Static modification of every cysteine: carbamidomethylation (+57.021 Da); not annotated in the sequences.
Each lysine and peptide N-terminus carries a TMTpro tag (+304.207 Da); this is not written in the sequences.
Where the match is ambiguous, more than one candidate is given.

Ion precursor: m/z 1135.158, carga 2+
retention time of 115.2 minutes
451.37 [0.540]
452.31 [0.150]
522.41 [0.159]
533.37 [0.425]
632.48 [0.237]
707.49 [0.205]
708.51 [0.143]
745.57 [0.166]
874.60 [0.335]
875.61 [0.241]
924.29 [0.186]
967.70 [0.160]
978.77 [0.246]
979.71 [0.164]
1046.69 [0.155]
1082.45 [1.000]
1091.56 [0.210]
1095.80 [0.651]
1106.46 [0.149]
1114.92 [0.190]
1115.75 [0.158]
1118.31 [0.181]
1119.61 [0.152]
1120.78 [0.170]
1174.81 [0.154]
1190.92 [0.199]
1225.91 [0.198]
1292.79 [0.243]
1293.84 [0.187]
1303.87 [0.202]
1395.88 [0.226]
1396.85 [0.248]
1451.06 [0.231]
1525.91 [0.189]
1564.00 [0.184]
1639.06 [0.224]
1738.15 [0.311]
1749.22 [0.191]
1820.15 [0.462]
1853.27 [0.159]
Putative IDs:
- IDVLEGNEQFINAAK: 90%
Modified residues: only the fixed ones
Chemical formula: C89[13C]14H167N21[15N]4O31
Monoisotopic mass: 2268.2611 Da
Intensity explained: 39%
Species: Sus scrofa
Neutral mass: 2268.301 Da
Matched peaks:
y7: 1095.80
y1: 451.37
b2: 533.37
b5: 874.60
y10+i: 1396.85
b5+i: 875.61
b3: 632.48
y10: 1395.88
y4: 707.49
b4: 745.57
y6: 967.70
y2: 522.41
b8: 1174.81
y1+i: 452.31

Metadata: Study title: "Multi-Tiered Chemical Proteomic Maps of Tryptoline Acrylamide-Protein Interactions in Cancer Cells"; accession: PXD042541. The sample under study is from Homo sapiens. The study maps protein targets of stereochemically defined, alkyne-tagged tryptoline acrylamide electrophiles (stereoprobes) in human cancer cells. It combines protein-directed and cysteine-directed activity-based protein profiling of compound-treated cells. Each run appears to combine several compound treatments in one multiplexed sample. The sample: strain: Ramos; material: cells. Protein digestion was performed with trypsin. Method used for fragmentation: CID. Fragment m/z values are accurate only to about 0.5.